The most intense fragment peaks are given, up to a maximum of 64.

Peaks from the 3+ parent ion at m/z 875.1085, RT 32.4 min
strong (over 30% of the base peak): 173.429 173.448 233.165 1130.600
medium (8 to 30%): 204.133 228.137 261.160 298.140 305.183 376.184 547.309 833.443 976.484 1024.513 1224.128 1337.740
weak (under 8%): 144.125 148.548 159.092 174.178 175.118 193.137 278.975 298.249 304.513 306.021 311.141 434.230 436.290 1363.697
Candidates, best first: {"IFDSLNWVENM(ox)KPSINTALETGK": 0.90}
Modifications: oxidation on M11
Calculated monoisotopic mass: 2622.3000 Da
Precursor mass error: +1.4 ppm
Cleavages seen: 9 of 22
Protein match: Pyruvate carboxylase (pycA, Q18CA4)
Residues: 644-666
Protein's organism: Clostridioides difficile
Observed mass: 2622.304 Da
Stretches of unproven order: I1-F2, S4-L5, N6-K12, P13-I15, N16-A18, G22-K23
Assigned peaks: immonium W (159.09); y2+ (204.13); a2+ (233.17); b2+ (261.16); y3+ (305.18); b3+ (376.18); y4+ (434.23); y5+ (547.31); y8+ (833.44); y18++ (1024.51); y11+ (1130.60)

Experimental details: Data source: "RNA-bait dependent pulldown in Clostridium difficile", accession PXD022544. The sample originates from Clostridioides difficile 630. Conditions of this sample: strain: 630; material: cell lysate; extract: RNA-bait pull-down eluate (streptavidin beads). Proteolysis was carried out with trypsin. The measurements used Orbitrap Fusion as the mass spectrometer and HCD for fragmentation.